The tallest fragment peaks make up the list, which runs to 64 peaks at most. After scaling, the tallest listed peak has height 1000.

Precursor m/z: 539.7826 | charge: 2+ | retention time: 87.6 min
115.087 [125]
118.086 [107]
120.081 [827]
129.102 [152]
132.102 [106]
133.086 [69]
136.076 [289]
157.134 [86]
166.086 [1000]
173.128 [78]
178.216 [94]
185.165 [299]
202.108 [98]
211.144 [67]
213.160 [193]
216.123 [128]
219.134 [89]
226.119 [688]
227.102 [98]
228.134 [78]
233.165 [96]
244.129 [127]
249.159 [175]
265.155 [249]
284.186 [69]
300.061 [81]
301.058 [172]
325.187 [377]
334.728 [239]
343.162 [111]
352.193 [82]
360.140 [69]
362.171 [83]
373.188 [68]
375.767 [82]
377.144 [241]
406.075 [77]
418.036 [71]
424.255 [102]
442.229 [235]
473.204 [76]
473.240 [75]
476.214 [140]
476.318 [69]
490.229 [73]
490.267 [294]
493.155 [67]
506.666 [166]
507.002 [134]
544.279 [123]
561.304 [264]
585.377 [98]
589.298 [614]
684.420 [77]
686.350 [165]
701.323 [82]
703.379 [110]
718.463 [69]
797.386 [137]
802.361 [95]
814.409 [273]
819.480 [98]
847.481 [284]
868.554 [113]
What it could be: {"VLNDFPQVF": "99%"}
Modifications: none
Molecular formula: C52H75N11O14
Intensity explained: 49%
From protein: Protein MON2 homolog (MON2, Q7Z3U7)
Observed mass: 1077.551 Da
Order not fixed by the main ion series: V1-L2, N3-D4
Ion assignments:
115.087 [125] ?
118.086 [107] ?
120.081 [827] imm F
129.102 [152] ?
132.102 [106] ?
133.086 [69] ?
136.076 [289] ?
157.134 [86] ?
166.086 [1000] y(1)+
173.128 [78] ?
178.216 [94] ?
185.165 [299] a(2)+
202.108 [98] ?
211.144 [67] ?
213.160 [193] b(2)+
216.123 [128] ?
219.134 [89] ?
226.119 [688] ?
227.102 [98] ?
228.134 [78] ?
233.165 [96] ?
244.129 [127] ?
249.159 [175] ?
265.155 [249] y(2)+
284.186 [69] ?
300.061 [81] ?
301.058 [172] ?
325.187 [377] internal PQV
334.728 [239] ?
343.162 [111] internal LND
352.193 [82] ?
360.140 [69] ?
362.171 [83] ?
373.188 [68] internal FPQ
375.767 [82] ?
377.144 [241] internal NDF
406.075 [77] ?
418.036 [71] ?
424.255 [102] ?
442.229 [235] b(4)+
473.204 [76] ?
473.240 [75] y(4)-NH3+
476.214 [140] ?
476.318 [69] ?
490.229 [73] internal LNDF
490.267 [294] y(4)+
493.155 [67] ?
506.666 [166] ?
507.002 [134] ?
544.279 [123] ?
561.304 [264] a(5)+
585.377 [98] ?
589.298 [614] b(5)+
684.420 [77] ?
686.350 [165] b(6)+
701.323 [82] ?
703.379 [110] ?
718.463 [69] ?
797.386 [137] b(7)-NH3+
802.361 [95] ?
814.409 [273] b(7)+
819.480 [98] ?
847.481 [284] ?
868.554 [113] ?

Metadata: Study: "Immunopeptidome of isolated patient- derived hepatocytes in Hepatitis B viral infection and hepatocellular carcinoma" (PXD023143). The sample derives from Homo sapiens. Conditions of this sample: extract: HLA-I bound peptides (immunoprecipitation). The workflow contained no protease digestion step. Mass spectrometer: Orbitrap Fusion Lumos. Fragmentation method: HCD.